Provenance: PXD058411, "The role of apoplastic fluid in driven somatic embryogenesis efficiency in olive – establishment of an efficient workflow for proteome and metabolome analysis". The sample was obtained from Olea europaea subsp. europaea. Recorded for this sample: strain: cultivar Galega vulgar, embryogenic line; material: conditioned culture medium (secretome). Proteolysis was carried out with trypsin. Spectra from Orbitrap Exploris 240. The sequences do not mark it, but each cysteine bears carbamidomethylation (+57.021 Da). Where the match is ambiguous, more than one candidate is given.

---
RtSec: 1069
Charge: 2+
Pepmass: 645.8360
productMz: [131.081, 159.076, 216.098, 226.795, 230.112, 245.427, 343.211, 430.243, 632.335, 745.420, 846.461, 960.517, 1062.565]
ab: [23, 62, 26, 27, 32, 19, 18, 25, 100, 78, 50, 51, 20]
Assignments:
* 343.211 = y3 +PAR
* 430.243 = y4 +S
* 632.335 = y6 +TT
* 745.420 = y7 +I
* 846.461 = y8 +T
* 960.517 = y9 +N
* 159.076 = b2 +SA
* 230.112 = b3 +A
* 131.081 = a2
* 216.098 = TN internal
Ranked matches:
  SAATNTITTSPAR (prob. 99%)
Formula: C52H91N17O21; Bond coverage: 8 of 12; Precursor neutral mass: 1289.657 Da